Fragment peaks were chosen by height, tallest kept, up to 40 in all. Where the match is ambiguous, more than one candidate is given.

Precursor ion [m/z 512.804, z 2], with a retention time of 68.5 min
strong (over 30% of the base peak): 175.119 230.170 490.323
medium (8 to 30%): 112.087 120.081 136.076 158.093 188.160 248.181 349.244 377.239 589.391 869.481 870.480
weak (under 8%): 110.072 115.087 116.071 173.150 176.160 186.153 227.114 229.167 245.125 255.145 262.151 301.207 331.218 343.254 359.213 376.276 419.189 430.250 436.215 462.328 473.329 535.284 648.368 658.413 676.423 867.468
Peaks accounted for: 175.119 y1+, 262.151 y2+, 436.215 y4+, 535.284 y5+, 648.368 y6+, 377.239 b1+, 490.323 b2+, 589.391 b3+, 676.423 b4+, 158.093 y1-NH3+, 245.125 y2-NH3+, 419.189 y4-NH3+, 658.413 b4-H2O+, 349.244 a1+, 462.328 a2+, 112.087 imm. R-NH3, 120.081 imm. F, 230.170 intact tag
Best match: [TMT6plex]-FLVSSSR
Probability: 0.99
Mods: a TMT 6/10/11-plex tag on the N-terminus
Molecular formula: C43[13C]4H78N11[15N]O13
Bonds covered: 6 of 6
Residues the ladder does not order: none

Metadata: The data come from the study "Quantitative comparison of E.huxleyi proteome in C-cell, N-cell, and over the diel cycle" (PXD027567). The analysed material came from Emiliania huxleyi. Cleavage enzyme: trypsin. Spectra were recorded on Q Exactive HF using HCD fragmentation.